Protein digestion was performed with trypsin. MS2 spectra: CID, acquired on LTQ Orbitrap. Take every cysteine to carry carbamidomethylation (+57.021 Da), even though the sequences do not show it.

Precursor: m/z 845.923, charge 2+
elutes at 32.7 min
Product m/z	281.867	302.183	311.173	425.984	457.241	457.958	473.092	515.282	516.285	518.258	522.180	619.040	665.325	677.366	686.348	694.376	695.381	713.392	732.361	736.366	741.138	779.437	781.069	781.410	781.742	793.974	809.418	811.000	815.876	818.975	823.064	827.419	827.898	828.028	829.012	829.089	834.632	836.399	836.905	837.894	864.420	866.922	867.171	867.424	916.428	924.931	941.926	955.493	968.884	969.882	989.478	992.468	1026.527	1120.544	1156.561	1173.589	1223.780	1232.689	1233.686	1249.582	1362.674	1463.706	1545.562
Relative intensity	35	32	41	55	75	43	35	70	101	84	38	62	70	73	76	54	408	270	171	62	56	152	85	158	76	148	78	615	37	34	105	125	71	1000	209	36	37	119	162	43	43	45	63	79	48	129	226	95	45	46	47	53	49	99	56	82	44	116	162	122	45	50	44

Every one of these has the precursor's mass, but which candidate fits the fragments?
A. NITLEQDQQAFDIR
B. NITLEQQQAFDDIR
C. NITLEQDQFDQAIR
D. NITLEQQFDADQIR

Answer: B (NITLEQQQAFDDIR).

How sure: high, 99%
Peak identities:
ion	m/z
y12++	732.361
parent-H2O++	836.905
b7	827.419
y10	1249.582
y9	1120.544
b8	955.493
y4	518.258
b10	1173.589
b7-H2O	809.418
y5	665.325
y6	736.366
b10-NH3	1156.561
y8	992.468
y12	1463.706
b9	1026.527
y11	1362.674
y7	864.420
b3-H2O	311.173